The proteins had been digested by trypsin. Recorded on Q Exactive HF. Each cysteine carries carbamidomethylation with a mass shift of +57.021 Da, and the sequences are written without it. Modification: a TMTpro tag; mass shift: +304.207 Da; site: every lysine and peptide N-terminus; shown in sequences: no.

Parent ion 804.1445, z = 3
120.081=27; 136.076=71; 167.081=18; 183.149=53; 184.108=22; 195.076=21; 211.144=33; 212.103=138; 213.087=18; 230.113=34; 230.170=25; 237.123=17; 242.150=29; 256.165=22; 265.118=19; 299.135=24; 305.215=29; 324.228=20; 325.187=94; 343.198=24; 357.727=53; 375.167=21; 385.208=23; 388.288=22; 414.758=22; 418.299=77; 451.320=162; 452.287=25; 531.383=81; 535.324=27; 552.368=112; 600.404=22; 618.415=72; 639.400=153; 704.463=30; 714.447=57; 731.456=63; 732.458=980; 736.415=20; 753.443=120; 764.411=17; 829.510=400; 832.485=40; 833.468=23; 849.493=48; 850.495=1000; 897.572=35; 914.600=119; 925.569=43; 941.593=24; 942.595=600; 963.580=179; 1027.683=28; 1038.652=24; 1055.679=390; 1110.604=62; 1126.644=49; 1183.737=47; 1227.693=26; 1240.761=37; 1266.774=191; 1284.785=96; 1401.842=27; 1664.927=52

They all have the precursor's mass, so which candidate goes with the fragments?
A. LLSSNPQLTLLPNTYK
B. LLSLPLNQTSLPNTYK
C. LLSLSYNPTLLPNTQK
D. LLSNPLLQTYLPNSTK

The answer is D.

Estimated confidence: secure
Explained peaks: 451.320 y1 | 552.368 y2 | 639.400 y3 | 753.443 y4 | 850.495 y5 | 963.580 y6 | 1126.644 y7 | 1227.693 y8 | 418.299 b1 | 531.383 b2 | 618.415 b3 | 732.458 b4 | 829.510 b5 | 942.595 b6 | 1055.679 b7 | 1183.737 b8 | 1284.785 b9 | 736.415 y4-NH3 | 832.485 y5-H2O | 833.468 y5-NH3 | 600.404 b3-H2O | 714.447 b4-H2O | 925.569 b6-NH3 | 1038.652 b7-NH3 | 1266.774 b9-H2O | 704.463 a4 | 914.600 a6 | 1027.683 a7 | 183.149 PL-CO internal | 184.108 NP-CO internal | 211.144 PL internal | 212.103 NP internal | 230.113 QT internal | 237.123 TY-CO internal | 242.150 LQ internal | 265.118 TY internal | 299.135 SNP internal | 324.228 PLL internal | 325.187 NPL internal | 343.198 LQT internal | 452.287 PLLQ internal | 136.076 Y immonium | 305.215 tag ion